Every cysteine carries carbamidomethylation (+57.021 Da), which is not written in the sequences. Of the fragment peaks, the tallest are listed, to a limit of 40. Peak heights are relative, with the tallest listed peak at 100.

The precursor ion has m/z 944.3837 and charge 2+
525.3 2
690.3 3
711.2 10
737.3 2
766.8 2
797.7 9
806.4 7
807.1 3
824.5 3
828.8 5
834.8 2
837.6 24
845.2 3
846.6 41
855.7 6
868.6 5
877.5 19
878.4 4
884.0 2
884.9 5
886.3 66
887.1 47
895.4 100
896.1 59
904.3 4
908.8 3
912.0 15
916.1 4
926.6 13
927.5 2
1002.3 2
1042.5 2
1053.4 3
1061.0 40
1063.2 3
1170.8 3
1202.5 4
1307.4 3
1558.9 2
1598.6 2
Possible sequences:
#1 GSLS(+79.97)RS(+79.97)SS(+79.97)PVTELTAR (tentative)
#2 GSLS(+79.97)RSS(+79.97)S(+79.97)PVTELTAR (speculative)
#3 GS(+79.97)LSRS(+79.97)SS(+79.97)PVTELTAR (speculative)
Assigned peaks (best match): 690.3 -> y6 | 886.3 -> y8 | 1053.4 -> y9 | 1307.4 -> y11 | 916.1 -> y15²⁺ | 1002.3 -> b8 | 868.6 -> y8-H2O | 1042.5 -> y10-H3PO4 | 766.8 -> y13-H3PO4²⁺ | 737.3 -> b7-H3PO4 | 904.3 -> b8-H3PO4 | 895.4 -> parent-H3PO4²⁺

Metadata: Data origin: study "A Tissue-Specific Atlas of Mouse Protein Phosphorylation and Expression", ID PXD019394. Sample source (organism): Mus musculus. Sample conditions: run type: fraction series; material: testis; extract: phosphopeptides, SCX-IMAC enrichment; fraction: 2. Proteins were digested with trypsin. Acquisition details: instrument LTQ Orbitrap, fragmentation CID. Fragment m/z values are accurate only to about 0.5.